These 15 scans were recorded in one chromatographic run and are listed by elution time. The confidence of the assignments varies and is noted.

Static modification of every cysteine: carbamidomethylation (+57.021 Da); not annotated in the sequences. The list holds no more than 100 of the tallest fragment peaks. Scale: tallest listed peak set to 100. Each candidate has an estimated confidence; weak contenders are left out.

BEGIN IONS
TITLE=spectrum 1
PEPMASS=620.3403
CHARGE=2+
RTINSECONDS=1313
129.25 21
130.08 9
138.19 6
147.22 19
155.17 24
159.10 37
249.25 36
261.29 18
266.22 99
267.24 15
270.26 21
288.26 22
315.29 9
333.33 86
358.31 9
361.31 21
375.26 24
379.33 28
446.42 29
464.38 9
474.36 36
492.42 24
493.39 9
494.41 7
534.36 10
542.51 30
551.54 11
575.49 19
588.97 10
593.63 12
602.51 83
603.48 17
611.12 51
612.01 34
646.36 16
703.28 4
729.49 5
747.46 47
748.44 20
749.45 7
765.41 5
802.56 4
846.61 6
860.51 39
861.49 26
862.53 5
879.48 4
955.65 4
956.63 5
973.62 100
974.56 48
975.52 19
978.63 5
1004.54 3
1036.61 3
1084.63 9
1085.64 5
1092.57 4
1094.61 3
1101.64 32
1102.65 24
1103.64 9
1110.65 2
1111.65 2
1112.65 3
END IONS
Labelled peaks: y1 at 147.22; y3 at 261.29; y4 at 375.26; y5 at 474.36; y6 2+ at 288.26; y7 at 646.36; y8 at 747.46; y9 at 860.51; y10 at 973.62; y11 at 1101.64; y11 2+ at 551.54; b2 at 266.22; b3 at 379.33; b4 at 492.42; b7 at 765.41; b9 at 978.63; b11 at 1092.57; y1-H2O at 129.25; y4-NH3 at 358.31; y8-H2O at 729.49; y10-H2O at 955.65; y10-NH3 at 956.63; y11-NH3 at 1084.63; b2-NH3 at 249.25; b3-H2O at 361.31; b8-H2O at 846.61; a4 at 464.38; y6 or b5-H2O at 575.49; precursor-H2O 2+ at 611.12; b4 13C at 493.39; y9 13C at 861.49; y10 13C at 974.56; y11-NH3 13C at 1085.64; y11 13C at 1102.65
Sequence: HQLITATVNGGK picked at isotope +1 (probable, 90%)
Molecular formula: C53H91N17O17; Stretches of unproven order: none

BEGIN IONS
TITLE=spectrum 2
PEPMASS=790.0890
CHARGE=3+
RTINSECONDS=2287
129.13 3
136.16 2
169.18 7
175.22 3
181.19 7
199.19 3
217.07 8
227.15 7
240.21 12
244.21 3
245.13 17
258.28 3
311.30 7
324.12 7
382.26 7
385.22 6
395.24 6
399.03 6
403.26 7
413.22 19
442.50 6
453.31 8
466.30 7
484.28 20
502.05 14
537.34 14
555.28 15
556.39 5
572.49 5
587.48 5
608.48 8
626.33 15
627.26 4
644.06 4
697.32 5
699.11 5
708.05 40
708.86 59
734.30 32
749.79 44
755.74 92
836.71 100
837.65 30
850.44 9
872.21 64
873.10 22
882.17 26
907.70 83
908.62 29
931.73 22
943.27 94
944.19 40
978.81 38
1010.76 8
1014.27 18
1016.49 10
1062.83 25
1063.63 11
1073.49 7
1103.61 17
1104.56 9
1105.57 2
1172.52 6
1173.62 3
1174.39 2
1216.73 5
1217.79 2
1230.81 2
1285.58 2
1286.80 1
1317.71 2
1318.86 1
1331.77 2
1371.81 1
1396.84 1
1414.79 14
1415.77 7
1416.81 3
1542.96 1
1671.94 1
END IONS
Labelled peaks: nothing assigned
Sequence: unassigned

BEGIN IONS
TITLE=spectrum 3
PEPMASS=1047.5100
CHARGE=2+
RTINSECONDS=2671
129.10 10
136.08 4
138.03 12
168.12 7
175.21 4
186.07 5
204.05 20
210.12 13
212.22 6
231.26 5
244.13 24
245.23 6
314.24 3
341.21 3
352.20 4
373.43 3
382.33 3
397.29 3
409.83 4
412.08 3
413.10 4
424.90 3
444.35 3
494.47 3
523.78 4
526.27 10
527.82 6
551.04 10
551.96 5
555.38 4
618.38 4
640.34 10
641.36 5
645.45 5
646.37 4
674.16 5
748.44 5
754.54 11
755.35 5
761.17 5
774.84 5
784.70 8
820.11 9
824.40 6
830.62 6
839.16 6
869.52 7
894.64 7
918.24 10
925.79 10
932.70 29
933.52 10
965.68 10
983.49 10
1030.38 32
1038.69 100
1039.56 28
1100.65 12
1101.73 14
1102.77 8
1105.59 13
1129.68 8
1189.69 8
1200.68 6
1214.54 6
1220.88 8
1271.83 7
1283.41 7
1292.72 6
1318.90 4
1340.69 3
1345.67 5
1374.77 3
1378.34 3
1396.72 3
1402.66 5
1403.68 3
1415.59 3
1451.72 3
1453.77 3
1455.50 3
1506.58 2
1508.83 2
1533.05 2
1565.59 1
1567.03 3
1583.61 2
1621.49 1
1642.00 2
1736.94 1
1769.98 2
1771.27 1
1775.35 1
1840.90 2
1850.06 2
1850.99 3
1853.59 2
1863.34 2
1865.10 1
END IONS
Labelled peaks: y2 at 244.13; y5 at 526.27; y6 at 640.34; y9 at 1030.38; y12 at 1402.66; y16 2+ at 932.70; b12 at 1453.77; b16 2+ at 925.79; y1-H2O at 129.10; y3-NH3 at 341.21; b2-H2O at 212.22; b6-NH3 at 674.16; b8-NH3 at 918.24; a4 at 413.10; immonium Y at 136.08; y6 13C at 641.36; y12 13C at 1403.68
Sequence: KTPNSYMLQQFDNPANPK picked at isotope +1 (probable, 85%); alternatively KTPN(deam)SYMLQQFDNPANPK (unlikely, 15%)
A deamidated peptide is hard to tell from a heavier isotope of the unmodified one.
Molecular formula: C92H141N25O29S; Stretches of unproven order: K1-T2, P3-Y6, M7-Q9, Q10-D12, P14-N16, P17-K18

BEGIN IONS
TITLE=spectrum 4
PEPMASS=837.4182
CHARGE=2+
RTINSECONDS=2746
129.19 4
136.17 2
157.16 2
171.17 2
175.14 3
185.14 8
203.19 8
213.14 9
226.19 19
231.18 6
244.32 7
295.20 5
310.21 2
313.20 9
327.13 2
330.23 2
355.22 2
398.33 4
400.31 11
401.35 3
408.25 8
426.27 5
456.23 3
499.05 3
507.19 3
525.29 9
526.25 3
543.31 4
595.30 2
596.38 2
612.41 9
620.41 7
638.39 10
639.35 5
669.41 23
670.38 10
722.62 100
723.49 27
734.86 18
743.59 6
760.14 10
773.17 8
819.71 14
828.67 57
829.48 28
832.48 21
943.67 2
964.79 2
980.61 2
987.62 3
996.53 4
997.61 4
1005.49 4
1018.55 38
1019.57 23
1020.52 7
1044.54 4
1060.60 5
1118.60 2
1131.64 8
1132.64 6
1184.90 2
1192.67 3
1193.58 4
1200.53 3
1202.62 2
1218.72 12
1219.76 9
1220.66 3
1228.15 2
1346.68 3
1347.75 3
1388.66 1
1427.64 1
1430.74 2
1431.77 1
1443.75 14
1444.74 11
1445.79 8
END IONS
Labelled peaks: y2 at 244.32; y3 at 400.31; y5 at 612.41; y6 at 669.41; y7 at 832.48; y8 at 1018.55; y9 at 1131.64; y10 at 1218.72; y11 at 1346.68; y12 at 1443.75; y12 2+ at 722.62; y13 2+ at 773.17; b2 at 231.18; b4 at 456.23; b5 at 543.31; b8 at 1005.49; b12 at 1430.74; y1-H2O at 129.19; y2-H2O at 226.19; y5-NH3 at 595.30; b2-H2O at 213.14; b3-H2O at 310.21; b5-H2O at 525.29; b6-H2O at 638.39; b8-H2O at 987.62; b9-H2O at 1044.54; a2 at 203.19; precursor-H2O 2+ at 828.67; immonium Y at 136.17; y3 13C at 401.35; y6 13C at 670.38; y8 13C at 1019.57; y9 13C at 1132.64; y10 13C at 1219.76; b12 13C at 1431.77; y12 13C at 1444.74
Sequence: (ac)-STPQSIWYGPDRPK (likely, 80%)

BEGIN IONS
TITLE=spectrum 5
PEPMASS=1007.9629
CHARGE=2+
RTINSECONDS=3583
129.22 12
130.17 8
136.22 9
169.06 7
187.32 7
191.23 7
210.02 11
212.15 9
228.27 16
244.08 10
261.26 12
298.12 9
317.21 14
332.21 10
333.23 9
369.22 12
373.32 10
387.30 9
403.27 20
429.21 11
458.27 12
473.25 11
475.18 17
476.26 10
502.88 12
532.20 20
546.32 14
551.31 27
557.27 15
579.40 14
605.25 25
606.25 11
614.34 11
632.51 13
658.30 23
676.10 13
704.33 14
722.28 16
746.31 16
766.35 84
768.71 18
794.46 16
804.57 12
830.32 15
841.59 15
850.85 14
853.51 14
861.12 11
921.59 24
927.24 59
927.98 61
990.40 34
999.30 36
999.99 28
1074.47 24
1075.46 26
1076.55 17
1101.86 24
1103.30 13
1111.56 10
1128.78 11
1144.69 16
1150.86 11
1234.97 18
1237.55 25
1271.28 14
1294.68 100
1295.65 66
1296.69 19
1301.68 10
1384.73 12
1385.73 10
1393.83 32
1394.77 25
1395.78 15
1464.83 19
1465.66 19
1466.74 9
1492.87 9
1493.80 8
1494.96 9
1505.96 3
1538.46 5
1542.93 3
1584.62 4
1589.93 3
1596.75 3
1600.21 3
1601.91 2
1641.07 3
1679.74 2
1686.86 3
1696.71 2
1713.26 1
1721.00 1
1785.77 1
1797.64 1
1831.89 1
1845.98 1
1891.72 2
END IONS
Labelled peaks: y2 at 261.26; y3 at 332.21; y5 at 532.20; y7 at 746.31; y10 at 1074.47; y11 at 1237.55; y12 at 1294.68; y13 at 1393.83; y14 at 1464.83; b5 at 551.31; b13 at 1384.73; y1-H2O at 129.22; y6-NH3 at 614.34; b6-NH3 at 605.25; b7-NH3 at 704.33; b14-H2O at 1465.66; a2 at 191.23; a15 at 1584.62; y4 or b4-NH3 at 403.27; precursor-H2O 2+ at 999.30; immonium Y at 136.22; b6-NH3 13C at 606.25; y12 13C at 1295.65; b13 13C at 1385.73; y13 13C at 1394.77; b14-H2O 13C at 1466.74
Sequence: AFSNMAVGYN(deam)NVDVEAANK (possible, 60%); alternatively AFSNMAVGYNN(deam)VDVEAANK (possible, 40%)
The peaks do not settle the modification site.

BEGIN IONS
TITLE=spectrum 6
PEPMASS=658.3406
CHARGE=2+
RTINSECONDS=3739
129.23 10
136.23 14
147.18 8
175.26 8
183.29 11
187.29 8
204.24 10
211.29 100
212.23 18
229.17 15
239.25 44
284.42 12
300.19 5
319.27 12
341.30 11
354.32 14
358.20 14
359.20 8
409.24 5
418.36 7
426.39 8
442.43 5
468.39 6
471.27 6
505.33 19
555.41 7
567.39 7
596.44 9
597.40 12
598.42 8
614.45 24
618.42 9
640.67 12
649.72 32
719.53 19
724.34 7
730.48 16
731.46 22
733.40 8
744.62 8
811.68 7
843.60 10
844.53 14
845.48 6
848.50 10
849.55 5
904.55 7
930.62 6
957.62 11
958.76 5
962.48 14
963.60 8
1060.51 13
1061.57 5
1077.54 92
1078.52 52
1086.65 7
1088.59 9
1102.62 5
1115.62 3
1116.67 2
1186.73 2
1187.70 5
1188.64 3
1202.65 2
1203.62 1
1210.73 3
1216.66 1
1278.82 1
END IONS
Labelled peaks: y1 at 147.18; y2 at 204.24; y3 at 319.27; y4 at 418.36; y5 at 505.33; y6 at 618.42; y7 at 719.53; y8 at 848.50; y9 at 962.48; y10 at 1077.54; b2 at 239.25; b3 at 354.32; b4 at 468.39; b5 at 597.40; b7 at 811.68; y1-H2O at 129.23; y10-NH3 at 1060.51; a2 at 211.29; precursor-H2O 2+ at 649.72; y8 13C at 849.55; y9 13C at 963.60; y10-NH3 13C at 1061.57; y10 13C at 1078.52
Sequence: (+26)-IVDNETISVDGK (likely, 75%)

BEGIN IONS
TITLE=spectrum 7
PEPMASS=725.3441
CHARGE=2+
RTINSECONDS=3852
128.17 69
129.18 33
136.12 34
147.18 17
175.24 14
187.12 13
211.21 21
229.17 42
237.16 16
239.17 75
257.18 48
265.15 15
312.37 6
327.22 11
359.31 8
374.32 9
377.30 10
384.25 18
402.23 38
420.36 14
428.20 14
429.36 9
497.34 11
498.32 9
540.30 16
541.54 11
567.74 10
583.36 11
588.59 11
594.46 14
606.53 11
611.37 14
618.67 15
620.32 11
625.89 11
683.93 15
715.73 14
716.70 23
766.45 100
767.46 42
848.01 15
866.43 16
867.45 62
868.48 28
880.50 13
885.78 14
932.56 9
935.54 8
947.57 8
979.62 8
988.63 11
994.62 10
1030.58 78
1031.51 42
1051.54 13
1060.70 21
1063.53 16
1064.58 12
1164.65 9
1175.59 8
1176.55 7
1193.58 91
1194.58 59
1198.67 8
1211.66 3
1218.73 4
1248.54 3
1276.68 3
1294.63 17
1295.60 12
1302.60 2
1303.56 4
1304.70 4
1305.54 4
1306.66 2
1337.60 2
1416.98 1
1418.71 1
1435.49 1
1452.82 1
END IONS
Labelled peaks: y1 at 147.18; y3 at 377.30; y4 at 540.30; y6 at 766.45; y7 at 867.45; y8 at 1030.58; y9 at 1193.58; y10 at 1294.63; b2 at 257.18; b3 at 420.36; b4 at 583.36; b10 at 1303.56; y3-H2O at 359.31; y9-H2O at 1175.59; y10-H2O at 1276.68; b2-H2O at 239.17; b3-H2O at 402.23; a1 at 128.17; a2 at 229.17; precursor-H2O 2+ at 716.70; immonium Y at 136.12; y6 13C at 767.46; y7 13C at 868.48; y8 13C at 1031.51; y9 13C at 1194.58; y10 13C at 1295.60
Sequence: (ac)-LTYYTPEYETK (probable, 85%)
Molecular formula: C68H96N12O23; Stretches of unproven order: P6-E7, E9-T10

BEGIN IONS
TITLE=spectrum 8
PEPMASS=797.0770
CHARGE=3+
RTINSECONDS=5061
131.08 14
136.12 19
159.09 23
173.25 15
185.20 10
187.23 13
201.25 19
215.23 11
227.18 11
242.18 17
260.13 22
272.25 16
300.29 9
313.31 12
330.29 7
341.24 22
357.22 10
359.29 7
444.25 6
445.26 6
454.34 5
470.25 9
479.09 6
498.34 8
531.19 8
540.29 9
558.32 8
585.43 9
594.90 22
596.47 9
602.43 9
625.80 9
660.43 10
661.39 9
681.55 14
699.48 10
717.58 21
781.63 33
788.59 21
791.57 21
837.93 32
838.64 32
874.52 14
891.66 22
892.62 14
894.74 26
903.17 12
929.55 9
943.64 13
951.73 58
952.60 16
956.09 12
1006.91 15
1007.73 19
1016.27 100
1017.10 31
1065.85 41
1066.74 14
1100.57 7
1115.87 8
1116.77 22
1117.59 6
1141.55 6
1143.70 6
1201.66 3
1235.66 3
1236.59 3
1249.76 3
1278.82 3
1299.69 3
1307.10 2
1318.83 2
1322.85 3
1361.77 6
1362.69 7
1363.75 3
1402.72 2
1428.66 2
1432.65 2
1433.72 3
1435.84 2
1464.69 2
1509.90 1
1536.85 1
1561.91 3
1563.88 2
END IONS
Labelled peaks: y3 2+ at 201.25; y9 at 1141.55; y11 at 1361.77; y11 2+ at 681.55; y12 at 1432.65; y13 at 1561.91; y13 2+ at 781.63; y15 2+ at 894.74; y16 2+ at 951.73; y17 2+ at 1016.27; y18 2+ at 1065.85; b2 at 159.09; b3 at 260.13; b4 at 359.29; b6 at 602.43; b3-H2O at 242.18; b4-H2O at 341.24; b5-H2O at 470.25; a2 at 131.08; y14 2+ or b15 2+ at 837.93; b17-H2O 2+ or a9 at 929.55; immonium Y at 136.12
Sequence: SATVENLIEAGYHSW(ox)SNLLLR (possible, 55%); alternatively SATVENLIEAGYH(ox)SWSNLLLR (unlikely, 20%)
The peaks do not settle the modification site.

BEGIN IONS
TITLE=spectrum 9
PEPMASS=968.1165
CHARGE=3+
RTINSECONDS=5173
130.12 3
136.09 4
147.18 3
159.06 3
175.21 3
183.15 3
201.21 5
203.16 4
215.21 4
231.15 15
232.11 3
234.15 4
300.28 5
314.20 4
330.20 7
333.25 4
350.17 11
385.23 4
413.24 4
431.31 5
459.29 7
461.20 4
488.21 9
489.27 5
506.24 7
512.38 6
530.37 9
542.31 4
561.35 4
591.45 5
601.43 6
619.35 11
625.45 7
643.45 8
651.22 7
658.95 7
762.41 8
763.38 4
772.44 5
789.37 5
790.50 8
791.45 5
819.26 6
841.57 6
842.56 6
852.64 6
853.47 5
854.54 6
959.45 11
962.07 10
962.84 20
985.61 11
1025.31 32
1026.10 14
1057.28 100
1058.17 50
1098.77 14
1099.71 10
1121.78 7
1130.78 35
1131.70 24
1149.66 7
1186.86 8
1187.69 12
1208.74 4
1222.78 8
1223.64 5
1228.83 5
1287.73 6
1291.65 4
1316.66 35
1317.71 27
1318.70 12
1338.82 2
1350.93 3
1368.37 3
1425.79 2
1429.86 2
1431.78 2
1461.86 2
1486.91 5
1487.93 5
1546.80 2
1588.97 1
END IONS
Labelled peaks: y1 at 147.18; y2 at 234.15; y3 at 333.25; y12 at 1425.79; y13 at 1588.97; y18 2+ at 1057.28; y19 2+ at 1130.78; y20 2+ at 1186.86; y21 2+ at 1222.78; b2 at 231.15; b3 at 330.20; b4 at 459.29; b5 at 530.37; b6 at 643.45; b7 at 790.50; b5-H2O at 512.38; b6-H2O at 625.45; b7-H2O at 772.44; a2 at 203.16; immonium Y at 136.09; immonium W at 159.06; b7 13C at 791.45
Sequence: TEVEALFPPGSWYHM(ox)FDM(ox)TQAVVSK (possible, 55%); alternatively TEVEALFPPGSWYH(ox)M(ox)FDMTQAVVSK (unlikely, 5%)
The peaks do not settle the modification site.

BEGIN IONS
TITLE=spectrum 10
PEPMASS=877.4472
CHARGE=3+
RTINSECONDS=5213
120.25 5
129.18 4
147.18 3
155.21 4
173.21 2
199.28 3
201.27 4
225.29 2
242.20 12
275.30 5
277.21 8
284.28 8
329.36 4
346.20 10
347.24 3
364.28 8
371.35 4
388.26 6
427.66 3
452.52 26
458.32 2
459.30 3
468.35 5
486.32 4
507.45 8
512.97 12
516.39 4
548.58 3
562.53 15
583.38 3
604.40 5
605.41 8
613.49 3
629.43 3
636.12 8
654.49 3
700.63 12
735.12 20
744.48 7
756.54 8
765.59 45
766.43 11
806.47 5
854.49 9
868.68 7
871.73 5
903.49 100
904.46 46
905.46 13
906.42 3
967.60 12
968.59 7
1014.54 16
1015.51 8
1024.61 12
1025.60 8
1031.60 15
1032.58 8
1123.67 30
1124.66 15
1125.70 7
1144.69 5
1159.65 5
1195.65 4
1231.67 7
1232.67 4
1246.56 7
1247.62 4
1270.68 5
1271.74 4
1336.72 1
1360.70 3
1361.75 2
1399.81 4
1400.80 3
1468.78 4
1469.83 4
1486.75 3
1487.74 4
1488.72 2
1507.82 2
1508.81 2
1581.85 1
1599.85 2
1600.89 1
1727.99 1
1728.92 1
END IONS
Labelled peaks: y1 at 147.18; y3 at 275.30; y4 at 388.26; y6 at 604.40; y8 at 806.47; y9 at 903.49; y9 2+ at 452.52; y10 at 1031.60; y10 2+ at 516.39; y11 at 1144.69; y12 at 1231.67; y13 at 1360.70; y14 at 1507.82; b2 at 242.20; b4 at 468.35; b8 at 854.49; b9 at 967.60; b10 at 1024.61; b10 2+ at 512.97; b11 at 1123.67; b11 2+ at 562.53; b12 at 1270.68; b12 2+ at 636.12; b13 at 1399.81; b13 2+ at 700.63; b14 at 1486.75; b15 at 1599.85; b16 at 1727.99; y1-H2O at 129.18; y2-NH3 at 201.27; y4-NH3 at 371.35; y5-NH3 at 486.32; b14-H2O at 1468.78; b14-H2O 2+ at 735.12; b15-H2O at 1581.85; immonium F at 120.25; y9 13C at 904.46; b9 13C at 968.59; b10 13C at 1025.60; y10 13C at 1032.58; b11 13C at 1124.66; y12 13C at 1232.67; b12 13C at 1271.74; y13 13C at 1361.75; b13 13C at 1400.80; b14-H2O 13C at 1469.83; y14 13C at 1508.81; b15 13C at 1600.89; b16 13C at 1728.92
Sequence: (+26)-SKPETGEVIGVFESLQPSDTDLGAK (possible, 45%)

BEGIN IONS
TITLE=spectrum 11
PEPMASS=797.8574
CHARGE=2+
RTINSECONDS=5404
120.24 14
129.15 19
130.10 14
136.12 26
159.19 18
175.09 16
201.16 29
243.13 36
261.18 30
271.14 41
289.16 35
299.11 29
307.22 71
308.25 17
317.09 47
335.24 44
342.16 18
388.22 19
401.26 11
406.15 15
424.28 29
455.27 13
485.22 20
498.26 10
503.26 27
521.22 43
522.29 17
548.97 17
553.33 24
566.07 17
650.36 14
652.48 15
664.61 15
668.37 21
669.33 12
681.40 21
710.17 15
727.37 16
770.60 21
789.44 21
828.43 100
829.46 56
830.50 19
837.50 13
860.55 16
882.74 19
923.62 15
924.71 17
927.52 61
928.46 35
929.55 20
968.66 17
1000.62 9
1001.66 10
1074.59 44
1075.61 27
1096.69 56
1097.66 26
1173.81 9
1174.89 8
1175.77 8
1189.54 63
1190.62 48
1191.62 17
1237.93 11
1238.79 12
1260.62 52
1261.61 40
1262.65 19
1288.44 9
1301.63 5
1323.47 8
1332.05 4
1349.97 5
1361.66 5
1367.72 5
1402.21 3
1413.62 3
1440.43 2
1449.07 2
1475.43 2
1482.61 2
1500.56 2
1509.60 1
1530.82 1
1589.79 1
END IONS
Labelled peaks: y3 at 261.18; y4 at 424.28; y5 at 553.33; y6 at 681.40; y7 at 828.43; y8 at 927.52; y9 at 1074.59; y10 at 1189.54; y11 at 1260.62; b2 at 335.24; b3 at 406.15; b4 at 521.22; b5 at 668.37; y1-H2O at 129.15; y3-H2O at 243.13; b2-H2O at 317.09; b3-H2O at 388.22; b4-H2O at 503.26; b5-H2O at 650.36; a2 at 307.22; immonium F at 120.24; immonium Y at 136.12; b4 13C at 522.29; y7 13C at 829.46; y8 13C at 928.46; y9 13C at 1075.61; y10 13C at 1190.62; y11 13C at 1261.61
Sequence: (ac)-EYADFVFQEYGGK (likely, 70%)

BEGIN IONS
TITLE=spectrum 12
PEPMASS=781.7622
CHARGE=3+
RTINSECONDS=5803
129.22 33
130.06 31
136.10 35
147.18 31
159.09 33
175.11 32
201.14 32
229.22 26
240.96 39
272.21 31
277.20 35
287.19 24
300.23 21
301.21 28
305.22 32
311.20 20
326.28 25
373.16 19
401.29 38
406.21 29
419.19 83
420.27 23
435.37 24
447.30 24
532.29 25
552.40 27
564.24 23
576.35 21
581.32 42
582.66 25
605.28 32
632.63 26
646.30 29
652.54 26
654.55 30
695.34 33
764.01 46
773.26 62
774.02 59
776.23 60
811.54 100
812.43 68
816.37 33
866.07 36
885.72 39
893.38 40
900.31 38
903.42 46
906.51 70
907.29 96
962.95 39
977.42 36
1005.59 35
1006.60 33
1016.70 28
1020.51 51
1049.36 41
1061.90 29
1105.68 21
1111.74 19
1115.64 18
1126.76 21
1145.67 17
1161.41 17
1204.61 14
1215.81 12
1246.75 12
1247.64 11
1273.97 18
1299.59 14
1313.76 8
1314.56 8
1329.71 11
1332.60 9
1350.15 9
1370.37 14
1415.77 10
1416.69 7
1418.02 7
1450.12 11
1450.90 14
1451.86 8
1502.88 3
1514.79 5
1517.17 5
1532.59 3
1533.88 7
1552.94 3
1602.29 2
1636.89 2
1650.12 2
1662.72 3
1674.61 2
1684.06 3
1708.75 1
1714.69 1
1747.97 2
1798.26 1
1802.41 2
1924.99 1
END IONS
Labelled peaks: y1 at 147.18; y7 at 811.54; y7 2+ at 406.21; y10 at 1126.76; y10 2+ at 564.24; y16 2+ at 906.51; y17 at 1924.99; y17 2+ at 962.95; y18 2+ at 1020.51; b2 at 305.22; b3 at 419.19; b4 at 532.29; b13 at 1532.59; y1-H2O at 129.22; b2-H2O at 287.19; b12-H2O at 1415.77; b13-H2O at 1514.79; a2 at 277.20; b3 13C at 420.27; y7 13C at 812.43
Sequence: (ac)-DFNLPQHPLIESVPNLQVIK (probable, 85%)
Molecular formula: C108H171N27O31; Stretches of unproven order: D1-F2, P5-I10, E11-V13, P14-I19

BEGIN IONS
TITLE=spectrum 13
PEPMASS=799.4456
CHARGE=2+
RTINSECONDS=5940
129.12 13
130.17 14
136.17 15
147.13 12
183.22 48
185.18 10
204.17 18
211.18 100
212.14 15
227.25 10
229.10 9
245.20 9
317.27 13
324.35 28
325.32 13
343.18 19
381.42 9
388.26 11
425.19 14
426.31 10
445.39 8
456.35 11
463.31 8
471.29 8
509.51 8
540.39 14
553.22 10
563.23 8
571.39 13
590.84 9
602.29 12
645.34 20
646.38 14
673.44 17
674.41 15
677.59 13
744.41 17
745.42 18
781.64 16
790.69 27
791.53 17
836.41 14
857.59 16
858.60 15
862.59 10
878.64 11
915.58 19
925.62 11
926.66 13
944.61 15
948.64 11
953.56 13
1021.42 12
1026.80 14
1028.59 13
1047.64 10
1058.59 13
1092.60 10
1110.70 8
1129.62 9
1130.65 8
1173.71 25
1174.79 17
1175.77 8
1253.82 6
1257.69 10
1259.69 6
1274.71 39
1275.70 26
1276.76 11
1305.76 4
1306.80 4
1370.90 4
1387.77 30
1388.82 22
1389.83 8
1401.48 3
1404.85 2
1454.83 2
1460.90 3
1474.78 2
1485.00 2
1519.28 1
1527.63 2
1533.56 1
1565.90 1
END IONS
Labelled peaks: y1 at 147.13; y2 at 204.17; y3 at 317.27; y4 at 388.26; y6 at 645.34; y7 at 744.41; y8 at 857.59; y9 at 944.61; y10 at 1058.59; y11 at 1173.71; y12 at 1274.71; y13 at 1387.77; b2 at 211.18; b3 at 324.35; b4 at 425.19; b5 at 540.39; b9 at 953.56; y1-H2O at 129.12; y1-NH3 at 130.17; y12-NH3 at 1257.69; y13-NH3 at 1370.90; b8-H2O at 836.41; a2 at 183.22; a9 at 925.62; a12 at 1253.82; precursor-H2O 2+ at 790.69; y11 13C at 1174.79; y12 13C at 1275.70; y13 13C at 1388.82
Sequence: (+26)-IALTDNSIVEQALGK (probable, 85%)
Stretches of unproven order: I1-A2, E10-Q11

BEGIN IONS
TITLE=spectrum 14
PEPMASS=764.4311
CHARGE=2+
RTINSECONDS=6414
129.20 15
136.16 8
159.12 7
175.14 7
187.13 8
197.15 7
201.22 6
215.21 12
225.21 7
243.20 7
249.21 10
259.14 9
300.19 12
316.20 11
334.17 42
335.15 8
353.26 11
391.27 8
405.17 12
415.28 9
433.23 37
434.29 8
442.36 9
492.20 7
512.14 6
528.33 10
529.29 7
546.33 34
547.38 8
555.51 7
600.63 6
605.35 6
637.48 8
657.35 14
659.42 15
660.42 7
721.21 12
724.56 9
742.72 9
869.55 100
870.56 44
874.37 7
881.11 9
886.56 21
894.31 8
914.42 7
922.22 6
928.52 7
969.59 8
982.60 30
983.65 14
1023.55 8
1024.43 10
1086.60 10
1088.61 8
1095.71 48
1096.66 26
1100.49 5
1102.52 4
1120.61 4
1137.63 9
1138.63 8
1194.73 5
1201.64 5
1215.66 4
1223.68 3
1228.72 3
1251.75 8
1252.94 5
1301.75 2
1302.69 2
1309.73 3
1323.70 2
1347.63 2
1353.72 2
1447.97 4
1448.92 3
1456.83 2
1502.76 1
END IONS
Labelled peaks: y1 at 175.14; y6 at 657.35; y8 at 869.55; y9 at 982.60; y10 at 1095.71; y11 at 1194.73; y12 at 1251.75; b3 at 334.17; b4 at 433.23; b5 at 546.33; b6 at 659.42; b13 at 1353.72; b2-H2O at 259.14; b3-H2O at 316.20; b4-H2O at 415.28; b5-H2O at 528.33; b12-NH3 at 1223.68; a2 at 249.21; a4 at 405.17; b4 13C at 434.29; b5 13C at 547.38; b6 13C at 660.42; y8 13C at 870.56; y9 13C at 983.65; y10 13C at 1096.66; y12 13C at 1252.94
Sequence: (ac)-SFGVLIPDQGIALR (probable, 85%)
Molecular formula: C70H114N18O20; Stretches of unproven order: S1-F2, P7-D8, Q9-L13

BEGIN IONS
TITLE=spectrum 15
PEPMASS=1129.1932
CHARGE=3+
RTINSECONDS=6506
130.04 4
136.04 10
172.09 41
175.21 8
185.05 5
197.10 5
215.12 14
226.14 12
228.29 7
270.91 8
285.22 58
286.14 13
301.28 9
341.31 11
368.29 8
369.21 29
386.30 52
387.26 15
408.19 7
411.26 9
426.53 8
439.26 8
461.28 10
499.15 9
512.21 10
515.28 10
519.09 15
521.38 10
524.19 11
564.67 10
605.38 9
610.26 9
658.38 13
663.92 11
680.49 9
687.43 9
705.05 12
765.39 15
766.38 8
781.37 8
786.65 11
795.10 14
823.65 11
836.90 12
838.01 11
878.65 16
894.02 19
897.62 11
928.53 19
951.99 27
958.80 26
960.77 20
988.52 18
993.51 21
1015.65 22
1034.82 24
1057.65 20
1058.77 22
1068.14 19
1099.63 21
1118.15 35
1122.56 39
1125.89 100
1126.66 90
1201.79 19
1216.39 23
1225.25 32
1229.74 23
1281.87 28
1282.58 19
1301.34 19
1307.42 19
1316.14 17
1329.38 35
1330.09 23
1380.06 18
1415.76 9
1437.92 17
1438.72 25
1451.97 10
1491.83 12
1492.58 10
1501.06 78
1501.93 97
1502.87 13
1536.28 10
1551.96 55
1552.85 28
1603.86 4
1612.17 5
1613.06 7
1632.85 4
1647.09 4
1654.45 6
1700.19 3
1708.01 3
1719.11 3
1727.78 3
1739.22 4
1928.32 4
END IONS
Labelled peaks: y1 at 175.21; y7 at 765.39; y9 at 1057.65; y22 2+ at 1329.38; y25 2+ at 1501.06; b2 at 172.09; b3 at 285.22; b4 at 386.30; b12 at 1415.76; b21 2+ at 1229.74; y25-H2O 2+ at 1491.83; b4-H2O at 368.29; b4-NH3 at 369.21; y8 or y16 2+ at 928.53; y26 3+ or b18-NH3 2+ at 1034.82; immonium Y at 136.04; b4 13C at 387.26; y7 13C at 766.38
Sequence: NGITPFVTVFHW(ox)DTPQDLEDEYGGFLSER (unlikely, 15%); alternatively NGITPFVTVFH(ox)WDTPQDLEDEYGGFLSER (unlikely, 15%)
The peaks do not settle the modification site.

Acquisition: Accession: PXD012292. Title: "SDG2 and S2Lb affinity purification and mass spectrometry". Origin (species): Arabidopsis thaliana. Recorded for this sample: material: seedlings; time: 10 days old. Protease: trypsin. Measurements were performed with Orbitrap Fusion as the instrument. MS2 resolution: low (0.5 m/z tolerance).